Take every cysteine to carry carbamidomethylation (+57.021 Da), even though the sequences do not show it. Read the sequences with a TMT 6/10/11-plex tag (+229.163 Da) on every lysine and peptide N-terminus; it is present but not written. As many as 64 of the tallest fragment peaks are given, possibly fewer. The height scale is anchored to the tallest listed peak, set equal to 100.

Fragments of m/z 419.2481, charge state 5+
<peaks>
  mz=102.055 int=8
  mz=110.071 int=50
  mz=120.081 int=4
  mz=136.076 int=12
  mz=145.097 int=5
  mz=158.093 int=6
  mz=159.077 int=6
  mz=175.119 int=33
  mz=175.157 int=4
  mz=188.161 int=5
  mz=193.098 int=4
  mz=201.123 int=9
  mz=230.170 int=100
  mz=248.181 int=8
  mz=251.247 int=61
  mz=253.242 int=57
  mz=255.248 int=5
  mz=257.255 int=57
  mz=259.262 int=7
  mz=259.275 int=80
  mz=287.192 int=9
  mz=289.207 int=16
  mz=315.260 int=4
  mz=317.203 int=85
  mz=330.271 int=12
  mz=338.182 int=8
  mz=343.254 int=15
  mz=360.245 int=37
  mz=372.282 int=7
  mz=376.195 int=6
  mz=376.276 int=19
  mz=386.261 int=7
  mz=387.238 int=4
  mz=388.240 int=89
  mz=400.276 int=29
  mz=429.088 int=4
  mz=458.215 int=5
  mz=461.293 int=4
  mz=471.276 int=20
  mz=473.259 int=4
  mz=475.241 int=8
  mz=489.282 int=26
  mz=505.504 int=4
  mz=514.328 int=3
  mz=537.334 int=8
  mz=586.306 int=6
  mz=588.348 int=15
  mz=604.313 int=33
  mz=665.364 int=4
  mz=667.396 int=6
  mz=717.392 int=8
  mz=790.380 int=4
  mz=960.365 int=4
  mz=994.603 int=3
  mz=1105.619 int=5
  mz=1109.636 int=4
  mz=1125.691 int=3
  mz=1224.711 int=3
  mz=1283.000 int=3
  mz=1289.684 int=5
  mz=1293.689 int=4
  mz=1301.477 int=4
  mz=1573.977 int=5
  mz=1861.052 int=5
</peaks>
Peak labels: 175.119 -> y1, 338.182 -> y2, 475.241 -> y3, 317.203 -> b1, 388.240 -> b2, 489.282 -> b3, 604.313 -> b4, 790.380 -> b6, 158.093 -> y1-17, 458.215 -> y3-17, 471.276 -> b3-18, 586.306 -> b4-18, 289.207 -> a1, 360.245 -> a2, 461.293 -> a3, 110.071 -> immonium H, 136.076 -> immonium Y, 230.170 -> intact tag
Best hit: SATDADIKKHYR, probability 99%
Chemical formula: C84[13C]12H157N22[15N]3O26
Calculated mass: 2091.2045 Da
Error: -0.2 ppm
Cleavages seen: 8 of 11
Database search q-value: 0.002
Organism: Mytilus galloprovincialis
Precursor neutral mass: 2091.204 Da
Order not fixed by the main ion series: A5-D6, I7-K9

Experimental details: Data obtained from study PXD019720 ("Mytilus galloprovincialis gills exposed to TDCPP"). The sample under study is from Mytilus galloprovincialis. The sample: run type: fraction series; material: gills; mixed conditions: control, solvent control (acetone) and TDCPP 10 µg/L at 7 and 28 days; extract: high pH reversed-phase peptide fraction; fraction: fraction 5. The digestion used trypsin. For these measurements the instrument was LTQ Orbitrap Elite.